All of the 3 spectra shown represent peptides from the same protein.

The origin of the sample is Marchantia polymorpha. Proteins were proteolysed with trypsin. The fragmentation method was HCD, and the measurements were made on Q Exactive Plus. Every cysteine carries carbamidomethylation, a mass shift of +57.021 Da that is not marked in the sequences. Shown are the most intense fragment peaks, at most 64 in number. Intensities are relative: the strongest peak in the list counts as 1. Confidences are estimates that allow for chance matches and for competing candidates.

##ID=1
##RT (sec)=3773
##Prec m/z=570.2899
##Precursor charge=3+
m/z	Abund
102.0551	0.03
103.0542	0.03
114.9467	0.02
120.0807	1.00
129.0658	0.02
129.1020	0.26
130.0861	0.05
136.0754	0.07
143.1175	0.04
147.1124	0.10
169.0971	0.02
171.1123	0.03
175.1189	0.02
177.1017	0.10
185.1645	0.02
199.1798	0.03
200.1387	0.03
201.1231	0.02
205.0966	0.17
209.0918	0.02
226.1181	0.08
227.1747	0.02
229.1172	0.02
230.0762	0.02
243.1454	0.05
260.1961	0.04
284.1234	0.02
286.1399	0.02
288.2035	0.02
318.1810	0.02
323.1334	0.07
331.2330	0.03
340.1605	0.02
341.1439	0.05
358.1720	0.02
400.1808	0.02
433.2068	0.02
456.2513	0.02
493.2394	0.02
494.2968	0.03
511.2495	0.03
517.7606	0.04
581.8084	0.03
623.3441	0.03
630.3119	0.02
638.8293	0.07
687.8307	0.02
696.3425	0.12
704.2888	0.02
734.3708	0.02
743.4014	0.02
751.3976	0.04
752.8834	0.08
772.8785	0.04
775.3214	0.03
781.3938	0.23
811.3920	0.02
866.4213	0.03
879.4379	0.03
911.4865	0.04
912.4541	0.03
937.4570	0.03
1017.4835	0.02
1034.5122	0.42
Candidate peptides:
1. FGLDNKPADQEYALK, probability 99%
Peaks accounted for:
mz,ion
102.0551,imm(E)
120.0807,imm(F)
129.1020,y1-18
130.0861,y1-17
136.0754,imm(Y)
143.1175,int(GL-28)
147.1124,y1
169.0971,int(PA)
171.1123,int(GL)
177.1017,a2
201.1231,int(LD-28)
205.0966,b2
229.1172,int(LD)
230.0762,int(DN)
243.1454,int(NK)
260.1961,y2
284.1234,int(PAD)
286.1399,int(GLD)
318.1810,b3
331.2330,y3
358.1720,int(DNK)
400.1808,int(GLDN)
433.2068,b4
494.2968,y4
517.7606,y9(2+)
581.8084,y10(2+)
623.3441,y5
630.3119,y11-17(2+)
638.8293,y11(2+)
687.8307,y12-17(2+)
696.3425,y12(2+)
704.2888,int(PADQEY)
734.3708,y6-17
751.3976,y6
752.8834,y13(2+)
781.3938,y14(2+)
866.4213,y7
937.4570,y8
1017.4835,y9-17
1034.5122,y9

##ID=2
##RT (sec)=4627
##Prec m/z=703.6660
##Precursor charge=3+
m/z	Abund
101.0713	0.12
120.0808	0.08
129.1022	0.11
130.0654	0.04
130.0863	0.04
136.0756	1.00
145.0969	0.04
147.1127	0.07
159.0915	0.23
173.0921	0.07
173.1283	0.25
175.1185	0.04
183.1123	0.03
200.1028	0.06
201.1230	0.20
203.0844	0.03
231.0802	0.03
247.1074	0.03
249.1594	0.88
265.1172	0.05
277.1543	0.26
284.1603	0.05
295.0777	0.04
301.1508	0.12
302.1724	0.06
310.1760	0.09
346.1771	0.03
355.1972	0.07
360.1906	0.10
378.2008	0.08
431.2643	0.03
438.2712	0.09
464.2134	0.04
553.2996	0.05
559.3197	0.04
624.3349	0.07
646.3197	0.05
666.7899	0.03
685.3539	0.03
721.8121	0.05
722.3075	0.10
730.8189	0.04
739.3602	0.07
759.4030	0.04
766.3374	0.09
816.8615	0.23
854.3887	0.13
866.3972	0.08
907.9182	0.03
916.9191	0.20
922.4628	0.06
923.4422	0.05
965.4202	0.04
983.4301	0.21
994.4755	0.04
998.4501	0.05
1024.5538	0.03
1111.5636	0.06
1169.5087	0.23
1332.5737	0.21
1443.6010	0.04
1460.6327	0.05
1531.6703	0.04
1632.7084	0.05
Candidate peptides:
1. LYTVTAQYWEDDADKYK, probability 99%
Peaks accounted for:
mz,ion
101.0713,imm(Q)
129.1022,y1-18
130.0863,y1-17
136.0756,imm(Y)
145.0969,int(TA-28)
147.1127,y1
159.0915,imm(W)
173.0921,int(TA)
173.1283,int(TV-28)
183.1123,int(TV-18)
200.1028,int(AQ)
201.1230,int(TV)
247.1074,int(YT-18)
249.1594,a2
265.1172,int(YT)
277.1543,b2
284.1603,int(TVT-18)
301.1508,int(TAQ)
302.1724,int(TVT)
310.1760,y2
360.1906,b3-18
378.2008,b3
438.2712,y3
464.2134,int(TAQY)
553.2996,y4
624.3349,y5
666.7899,y10(2+)
721.8121,y11-18(2+)
722.3075,y11-17(2+)
730.8189,y11(2+)
739.3602,y6
759.4030,b7-18
766.3374,y12(2+)
816.8615,y13(2+)
854.3887,y7
866.3972,y14(2+)
907.9182,y15-18(2+)
916.9191,y15(2+)
922.4628,b8-18
923.4422,b8-17
965.4202,y8-18
983.4301,y8
998.4501,y16(2+)
1169.5087,y9
1332.5737,y10
1443.6010,y11-17
1460.6327,y11
1531.6703,y12
1632.7084,y13

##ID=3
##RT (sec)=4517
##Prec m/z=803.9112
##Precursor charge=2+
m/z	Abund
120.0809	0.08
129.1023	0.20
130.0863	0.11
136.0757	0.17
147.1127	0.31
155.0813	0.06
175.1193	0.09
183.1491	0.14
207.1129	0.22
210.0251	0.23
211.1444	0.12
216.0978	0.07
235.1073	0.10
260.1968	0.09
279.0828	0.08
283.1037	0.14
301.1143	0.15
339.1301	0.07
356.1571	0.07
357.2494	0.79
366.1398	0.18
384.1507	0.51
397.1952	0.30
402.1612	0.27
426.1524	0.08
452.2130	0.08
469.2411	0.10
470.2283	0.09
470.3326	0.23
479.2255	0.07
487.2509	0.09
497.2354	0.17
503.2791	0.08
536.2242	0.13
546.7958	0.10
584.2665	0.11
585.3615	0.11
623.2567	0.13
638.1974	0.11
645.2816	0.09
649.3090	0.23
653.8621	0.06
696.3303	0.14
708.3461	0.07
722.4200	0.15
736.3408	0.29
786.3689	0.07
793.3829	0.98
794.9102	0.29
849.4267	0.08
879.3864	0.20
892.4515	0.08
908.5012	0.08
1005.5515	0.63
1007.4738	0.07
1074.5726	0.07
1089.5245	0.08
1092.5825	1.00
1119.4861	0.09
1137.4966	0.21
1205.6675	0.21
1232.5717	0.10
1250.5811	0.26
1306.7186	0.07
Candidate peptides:
1. EGNTISPWHDIPLK, probability 99%
Peaks accounted for:
mz,ion
129.1023,y1-18
130.0863,y1-17
147.1127,y1
183.1491,int(IP-28)
211.1444,int(IP)
216.0978,int(NT)
260.1968,y2
283.1037,b3-18
301.1143,b3
357.2494,y3
384.1507,b4-18
402.1612,b4
470.3326,y4
497.2354,b5-18
503.2791,y8(2+)
536.2242,int(PWHD)
546.7958,y9(2+)
584.2665,b6-18
585.3615,y5
649.3090,int(PWHDI)
653.8621,y11(2+)
722.4200,y6
794.9102,p-18(2+)
908.5012,y7
1005.5515,y8
1074.5726,y9-18
1092.5825,y9
1119.4861,b10-18
1137.4966,b10
1205.6675,y10
1232.5717,b11-18
1250.5811,b11
1306.7186,y11

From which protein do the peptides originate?
inorganic diphosphatase (AXG93_2210s1200, A0A176VZA4).

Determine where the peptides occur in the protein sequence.
LYTVTAQYWEDDADKYK (264-280), EGNTISPWHDIPLK (535-548), FGLDNKPADQEYALK (710-724).

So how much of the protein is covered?
A total of 46 of 749 residues (6%).